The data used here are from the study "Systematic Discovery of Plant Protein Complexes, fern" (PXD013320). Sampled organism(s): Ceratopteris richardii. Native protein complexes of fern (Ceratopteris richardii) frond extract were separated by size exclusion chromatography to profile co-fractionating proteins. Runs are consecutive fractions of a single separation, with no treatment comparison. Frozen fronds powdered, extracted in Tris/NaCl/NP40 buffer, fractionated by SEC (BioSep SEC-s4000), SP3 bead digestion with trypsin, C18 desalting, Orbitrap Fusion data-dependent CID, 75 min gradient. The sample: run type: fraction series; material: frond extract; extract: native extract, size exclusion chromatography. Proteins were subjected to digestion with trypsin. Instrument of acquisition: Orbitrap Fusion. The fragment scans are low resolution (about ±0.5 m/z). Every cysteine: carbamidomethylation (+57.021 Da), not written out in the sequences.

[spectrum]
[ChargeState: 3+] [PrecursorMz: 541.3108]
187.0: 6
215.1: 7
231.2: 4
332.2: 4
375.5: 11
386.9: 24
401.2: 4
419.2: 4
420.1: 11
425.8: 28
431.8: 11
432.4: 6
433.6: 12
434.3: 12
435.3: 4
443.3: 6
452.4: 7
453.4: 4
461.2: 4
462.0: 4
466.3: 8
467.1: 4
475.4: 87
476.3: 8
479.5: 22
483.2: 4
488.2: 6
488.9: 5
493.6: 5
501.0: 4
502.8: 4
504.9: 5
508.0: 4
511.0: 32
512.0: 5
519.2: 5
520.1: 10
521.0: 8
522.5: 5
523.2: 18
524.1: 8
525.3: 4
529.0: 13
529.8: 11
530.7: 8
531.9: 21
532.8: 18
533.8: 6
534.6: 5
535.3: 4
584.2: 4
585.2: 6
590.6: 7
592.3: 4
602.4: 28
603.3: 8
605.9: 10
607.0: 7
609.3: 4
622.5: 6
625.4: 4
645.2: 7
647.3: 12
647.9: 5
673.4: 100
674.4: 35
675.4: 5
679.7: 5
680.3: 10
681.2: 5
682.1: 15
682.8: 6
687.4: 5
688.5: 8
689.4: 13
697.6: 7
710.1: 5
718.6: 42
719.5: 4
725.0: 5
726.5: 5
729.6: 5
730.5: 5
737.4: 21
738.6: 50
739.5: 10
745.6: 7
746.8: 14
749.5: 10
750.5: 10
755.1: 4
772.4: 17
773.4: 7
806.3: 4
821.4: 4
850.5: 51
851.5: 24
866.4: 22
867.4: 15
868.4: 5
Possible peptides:
1. DAPKPLDLVANDIIK (confidence 99%)
Mods: none
Calculated mass: 1620.9087 Da
Explained intensity: 52%
Bonds covered: 8 of 14
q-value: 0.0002
From protein: fructose-bisphosphatase (KP509_15G024400, A0A8T2T5I1)
Protein's organism: Ceratopteris richardii
Measured neutral mass: 1620.911 Da
Order not shown by the fragments: D1-A2, P3-K4, P5-D7, N11-I13
Ions assigned: y7^2 (386.9), b8^2 (425.8), y8-H2O^2 (434.3), y8^2 (443.3), b9-H2O^2 (466.3), b9^2 (475.4), y13^3 (479.5), b10^2 (511.0), y5 (602.4), y5 iso1 (603.3), y11^2 (605.9), y6 (673.4), y6 iso1 (674.4), b13^2 (682.1), y13^2 (718.6), b7 (737.4), b14^2 (738.6), y7 (772.4), y7 iso1 (773.4), b8 (850.5), b8 iso1 (851.5)